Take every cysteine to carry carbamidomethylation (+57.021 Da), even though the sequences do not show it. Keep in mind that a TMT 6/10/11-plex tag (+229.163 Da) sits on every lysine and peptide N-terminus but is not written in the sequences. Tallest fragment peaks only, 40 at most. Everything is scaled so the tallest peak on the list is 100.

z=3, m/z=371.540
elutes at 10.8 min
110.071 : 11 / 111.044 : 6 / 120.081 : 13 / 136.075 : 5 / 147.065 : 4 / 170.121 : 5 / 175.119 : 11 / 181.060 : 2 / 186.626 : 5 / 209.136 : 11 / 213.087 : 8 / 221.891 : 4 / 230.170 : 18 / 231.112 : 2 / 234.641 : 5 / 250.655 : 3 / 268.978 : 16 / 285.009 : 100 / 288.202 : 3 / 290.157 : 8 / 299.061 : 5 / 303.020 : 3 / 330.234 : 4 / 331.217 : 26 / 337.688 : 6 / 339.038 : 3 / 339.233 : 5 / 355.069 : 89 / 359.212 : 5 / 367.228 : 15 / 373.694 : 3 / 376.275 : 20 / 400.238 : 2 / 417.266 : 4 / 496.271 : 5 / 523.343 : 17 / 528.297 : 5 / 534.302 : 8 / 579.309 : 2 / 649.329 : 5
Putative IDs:
- HPDYPVR	98%
Chemical formula: C48[13C]4H78N13[15N]O13
Cleavages seen: 4 of 6
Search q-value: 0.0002
Order taken from the database: Y4-V6
Assignments: immonium H = 110.071; immonium Y = 136.075; y(1) = 175.119; whole tag = 230.170; b(3) 2+ = 290.157; a(1) = 339.233; b(1) = 367.228; y(6) 2+ = 373.694; y(4) = 534.302; b(3) = 579.309; y(5) = 649.329

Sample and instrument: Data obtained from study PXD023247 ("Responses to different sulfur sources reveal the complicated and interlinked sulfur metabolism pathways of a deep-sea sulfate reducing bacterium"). The sample was taken from Oceanidesulfovibrio marinus. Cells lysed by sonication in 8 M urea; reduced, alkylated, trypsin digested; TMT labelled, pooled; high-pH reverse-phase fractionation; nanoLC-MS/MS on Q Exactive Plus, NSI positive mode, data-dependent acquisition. Sample conditions: run type: fraction series; strain: CS1; material: cells. The sample was digested using trypsin. Fragmentation: HCD; instrument: Q Exactive Plus.